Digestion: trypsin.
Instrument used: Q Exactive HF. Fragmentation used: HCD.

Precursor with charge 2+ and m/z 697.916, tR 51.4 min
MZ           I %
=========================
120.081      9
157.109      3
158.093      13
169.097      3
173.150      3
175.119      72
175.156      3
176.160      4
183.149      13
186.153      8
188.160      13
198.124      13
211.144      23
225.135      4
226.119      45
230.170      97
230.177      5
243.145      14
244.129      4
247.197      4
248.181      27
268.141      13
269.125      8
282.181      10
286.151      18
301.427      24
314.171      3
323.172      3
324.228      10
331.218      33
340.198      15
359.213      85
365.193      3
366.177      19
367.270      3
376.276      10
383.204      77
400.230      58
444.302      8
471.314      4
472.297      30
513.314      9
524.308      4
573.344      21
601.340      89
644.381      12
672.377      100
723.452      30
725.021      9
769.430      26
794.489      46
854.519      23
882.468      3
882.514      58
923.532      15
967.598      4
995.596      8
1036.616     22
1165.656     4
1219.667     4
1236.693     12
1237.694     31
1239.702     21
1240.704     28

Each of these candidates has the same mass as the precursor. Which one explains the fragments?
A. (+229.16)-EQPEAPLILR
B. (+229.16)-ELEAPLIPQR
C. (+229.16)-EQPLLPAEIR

(B)
Totals of matched b and y ions: 3 for A, 14 for B and 3 for C.

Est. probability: 99%
Marked peaks:
m/z 672.377: b4
m/z 230.170: tag ion
m/z 601.340: b3
m/z 359.213: b1
m/z 383.204: y3-NH3
m/z 175.119: y1
m/z 882.514: b6
m/z 400.230: y3
m/z 794.489: y7
m/z 226.119: int(PQ)
m/z 331.218: a1
m/z 472.297: b2
m/z 723.452: y6
m/z 769.430: b5
m/z 854.519: a6
m/z 211.144: int(PL)
m/z 1036.616: y9
m/z 573.344: a3
m/z 286.151: y2-NH3
m/z 923.532: y8
m/z 183.149: int(PL-CO)
m/z 198.124: int(PQ-CO)
m/z 158.093: y1-NH3
m/z 644.381: a4
m/z 282.181: int(APL)
m/z 324.228: int(PLI)
m/z 513.314: y4
m/z 995.596: b7
m/z 444.302: a2
m/z 967.598: a7
m/z 314.171: int(LEA)
m/z 157.109: y1-H2O
m/z 169.097: int(AP)